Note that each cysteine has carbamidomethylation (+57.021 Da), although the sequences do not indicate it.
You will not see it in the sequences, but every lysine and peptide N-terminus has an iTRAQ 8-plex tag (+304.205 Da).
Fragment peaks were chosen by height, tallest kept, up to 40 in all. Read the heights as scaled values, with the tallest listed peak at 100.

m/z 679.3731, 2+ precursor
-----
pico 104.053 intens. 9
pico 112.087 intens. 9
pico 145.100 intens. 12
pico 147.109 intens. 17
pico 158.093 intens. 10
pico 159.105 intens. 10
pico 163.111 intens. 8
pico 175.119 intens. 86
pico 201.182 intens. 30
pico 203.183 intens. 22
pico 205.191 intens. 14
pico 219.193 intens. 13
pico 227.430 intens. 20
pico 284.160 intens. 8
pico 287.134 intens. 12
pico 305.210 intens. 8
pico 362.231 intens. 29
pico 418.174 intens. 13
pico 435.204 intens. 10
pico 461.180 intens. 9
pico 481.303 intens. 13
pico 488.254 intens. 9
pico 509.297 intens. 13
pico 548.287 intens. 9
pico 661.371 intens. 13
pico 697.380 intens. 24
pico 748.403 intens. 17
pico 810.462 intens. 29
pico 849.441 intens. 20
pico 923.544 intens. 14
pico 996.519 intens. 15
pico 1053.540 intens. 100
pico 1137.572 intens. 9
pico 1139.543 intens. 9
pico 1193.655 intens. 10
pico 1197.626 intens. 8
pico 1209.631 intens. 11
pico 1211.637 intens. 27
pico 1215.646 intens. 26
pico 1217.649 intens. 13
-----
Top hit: GFTSLLMER, confident, 99%
Modifications: only the fixed ones
Calculated monoisotopic mass: 1356.7378 Da
Backbone bonds with an ion: 7 of 8
Precursor neutral mass: 1356.732 Da
Specificity: one end was not made by the enzyme
Order not fixed by the main ion series: M7-E8
Matched peaks:
m/z 175.119: y1
m/z 435.204: y3
m/z 548.287: y4
m/z 661.371: y5
m/z 748.403: y6
m/z 849.441: y7
m/z 996.519: y8
m/z 362.231: b1
m/z 509.297: b2
m/z 697.380: b4
m/z 810.462: b5
m/z 923.544: b6
m/z 158.093: y1-NH3
m/z 287.134: y2-NH3
m/z 418.174: y3-NH3
m/z 481.303: a2
m/z 104.053: immonium M
m/z 112.087: immonium R-NH3
m/z 305.210: cleaved tag

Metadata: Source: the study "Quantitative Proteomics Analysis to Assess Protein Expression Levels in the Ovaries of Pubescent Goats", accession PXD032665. Species: Capra hircus. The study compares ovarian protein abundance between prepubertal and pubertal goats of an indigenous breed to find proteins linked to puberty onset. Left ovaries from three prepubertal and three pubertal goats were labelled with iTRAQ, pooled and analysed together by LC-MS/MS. Recorded for this sample: strain: Anhui white goat; material: ovary; itraq mix: prepubertal and pubertal ovaries. Proteolysis was carried out with trypsin. Which instrument? Q Exactive HF.